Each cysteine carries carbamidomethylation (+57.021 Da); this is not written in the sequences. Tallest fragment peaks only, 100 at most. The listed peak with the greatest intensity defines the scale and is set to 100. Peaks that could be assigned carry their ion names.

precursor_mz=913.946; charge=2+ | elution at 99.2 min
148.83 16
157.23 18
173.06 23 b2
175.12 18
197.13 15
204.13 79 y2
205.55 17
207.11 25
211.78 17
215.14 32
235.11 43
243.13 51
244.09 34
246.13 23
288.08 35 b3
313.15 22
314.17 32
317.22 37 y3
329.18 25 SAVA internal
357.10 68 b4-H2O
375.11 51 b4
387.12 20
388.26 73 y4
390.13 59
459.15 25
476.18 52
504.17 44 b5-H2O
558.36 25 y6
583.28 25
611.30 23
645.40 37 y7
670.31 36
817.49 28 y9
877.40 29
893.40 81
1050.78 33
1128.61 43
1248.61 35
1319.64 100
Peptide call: DGDSFILDM[+15.9949]ATSAVALGK (almost certain)
Molecular formula: C78H127N19O29S | Share of listed intensity explained: 36% | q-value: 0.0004 | From protein: Malate dehydrogenase (g.23221, A0A1B6G8U9) | Precursor neutral mass: 1825.877 Da

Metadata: Recorded for this sample: organism: Cuerna striata; material: spermatostyles (pooled from several males); extract: SDS-PAGE gel slice, in-gel tryptic digest; fraction: gel slice 3. Cleavage enzyme: trypsin. The data come from Orbitrap Fusion Lumos.